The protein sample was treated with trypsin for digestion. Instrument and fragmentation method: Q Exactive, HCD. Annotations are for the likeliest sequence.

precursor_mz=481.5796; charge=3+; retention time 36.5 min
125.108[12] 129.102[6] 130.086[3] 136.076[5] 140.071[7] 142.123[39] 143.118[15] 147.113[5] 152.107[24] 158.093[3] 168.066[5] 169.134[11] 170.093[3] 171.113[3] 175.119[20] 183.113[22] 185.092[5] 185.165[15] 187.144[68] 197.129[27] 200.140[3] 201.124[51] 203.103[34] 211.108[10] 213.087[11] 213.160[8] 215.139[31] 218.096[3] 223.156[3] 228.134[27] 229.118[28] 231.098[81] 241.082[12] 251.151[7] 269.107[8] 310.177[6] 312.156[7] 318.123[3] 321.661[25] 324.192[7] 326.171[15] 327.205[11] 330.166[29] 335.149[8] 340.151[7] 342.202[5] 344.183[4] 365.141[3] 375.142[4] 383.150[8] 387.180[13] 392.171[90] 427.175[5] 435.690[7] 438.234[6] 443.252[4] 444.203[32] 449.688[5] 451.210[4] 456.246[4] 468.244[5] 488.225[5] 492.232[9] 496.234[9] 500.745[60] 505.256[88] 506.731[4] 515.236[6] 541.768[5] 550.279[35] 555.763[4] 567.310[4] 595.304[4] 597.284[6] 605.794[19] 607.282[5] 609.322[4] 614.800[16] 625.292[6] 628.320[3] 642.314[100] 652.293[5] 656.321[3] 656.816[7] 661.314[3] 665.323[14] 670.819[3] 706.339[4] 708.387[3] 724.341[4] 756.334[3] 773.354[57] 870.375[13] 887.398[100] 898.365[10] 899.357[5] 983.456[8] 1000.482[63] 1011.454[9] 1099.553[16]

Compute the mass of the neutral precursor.
Multiplying (m/z − 1.00728) by 3 gives a neutral mass of 1441.717 Da.

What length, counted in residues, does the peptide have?
12 residues long.

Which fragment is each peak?
642.314 y5, 887.398 y7, 392.171 y3, 505.256 y4, 231.098 int(TE), 187.144 a2, 1000.482 y8, 500.745 y8²⁺, 773.354 y6, 201.124 int(EV-CO), 550.279 y9²⁺, 203.103 int(TE-CO), 444.203 y7²⁺, 215.139 b2, 330.166 int(TEV), 229.118 int(EV), 197.129 b2-H2O, 228.134 int(LN), 321.661 y5²⁺, 175.119 y1, 605.794 y10-H2O²⁺, 614.800 y10²⁺, 1099.553 y9, 185.165 int(VL-CO), 143.118 int(LG-CO), 326.171 b3-H2O, 665.323 y11²⁺, 387.180 y6²⁺, 870.375 y7-NH3, 327.205 int(VLN), 213.087 int(TE-H2O), 211.108 int(EV-H2O), 496.234 int(LNMH), 492.232 y8-NH3²⁺, 383.150 int(NMH), 983.456 y8-NH3, 213.160 int(VL), 269.107 int(MH), 335.149 y2, 312.156 int(TEV-H2O), 435.690 y7-NH3²⁺, 656.816 y11-NH3²⁺, 324.192 int(EVL-H2O), 251.151 int(HL), 625.292 y5-NH3, 488.225 y4-NH3, 342.202 int(EVL), 541.768 y9-NH3²⁺, 443.252 b4, 456.246 int(EVLN), 375.142 y3-NH3, 344.183 b3, 158.093 y1-NH3, 223.156 int(HL-CO), 756.334 y6-NH3, 656.321 y11-H2O²⁺, 200.140 int(LN-CO), 171.113 int(LG), 318.123 y2-NH3

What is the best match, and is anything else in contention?
LTEVLNMHLGC(+57.02)R (99%)

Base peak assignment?
The peak at m/z 642.314 is assigned to y5, which represents the last 5 residues (HLGCR), charge 1+.

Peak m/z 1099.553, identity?
m/z 1099.553 is labelled y9, which refers to the last 9 residues (VLNMHLGCR), charge 1+.

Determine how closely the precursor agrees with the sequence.
The theoretical value, m/z 481.5796, yields a relative error of 0.0 ppm.

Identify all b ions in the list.
b2, b3 and b4.